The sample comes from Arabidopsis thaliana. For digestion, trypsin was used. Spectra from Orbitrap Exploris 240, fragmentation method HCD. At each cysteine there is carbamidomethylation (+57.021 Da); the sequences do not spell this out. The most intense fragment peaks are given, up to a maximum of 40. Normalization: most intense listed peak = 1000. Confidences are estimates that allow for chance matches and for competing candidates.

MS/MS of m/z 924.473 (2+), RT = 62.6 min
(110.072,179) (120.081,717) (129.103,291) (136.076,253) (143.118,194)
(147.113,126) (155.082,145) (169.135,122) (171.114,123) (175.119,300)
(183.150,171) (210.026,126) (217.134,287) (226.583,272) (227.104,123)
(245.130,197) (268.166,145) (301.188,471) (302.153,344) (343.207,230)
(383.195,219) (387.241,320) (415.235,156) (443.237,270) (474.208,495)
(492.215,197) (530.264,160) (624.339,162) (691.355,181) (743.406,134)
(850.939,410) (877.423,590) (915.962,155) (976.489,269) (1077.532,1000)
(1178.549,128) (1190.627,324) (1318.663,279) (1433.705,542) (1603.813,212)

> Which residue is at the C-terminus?
R = arginine.

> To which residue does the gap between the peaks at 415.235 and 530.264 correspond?
Difference 115.029, in line with aspartate (D) (residue mass 115.027).

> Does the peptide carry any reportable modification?
No, none to report.

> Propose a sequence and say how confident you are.
#1 FPGIDQITVGENFSPAR (99%)

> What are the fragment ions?
120.081 is immonium F, 143.118 is int. GI-28, 155.082 is int. PG, 171.114 is int. GI, 175.119 is y1, 217.134 is a2, 245.130 is b2, 268.166 is int. PGI, 302.153 is b3, 343.207 is y3, 383.195 is int. PGID, 387.241 is a4, 415.235 is b4, 530.264 is b5, 624.339 is int. PGIDQI, 691.355 is y6, 850.939 is y16^2, 877.423 is y8, 915.962 is precursor-17^2, 976.489 is y9, 1077.532 is y10, 1190.627 is y11, 1318.663 is y12, 1433.705 is y13, 1603.813 is y15

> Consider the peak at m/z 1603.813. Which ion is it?
The m/z 1603.813 peak is y15, meaning the last 15 residues (GIDQITVGENFSPAR), charge 1+.

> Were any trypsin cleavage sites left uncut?
Missed cleavages: none.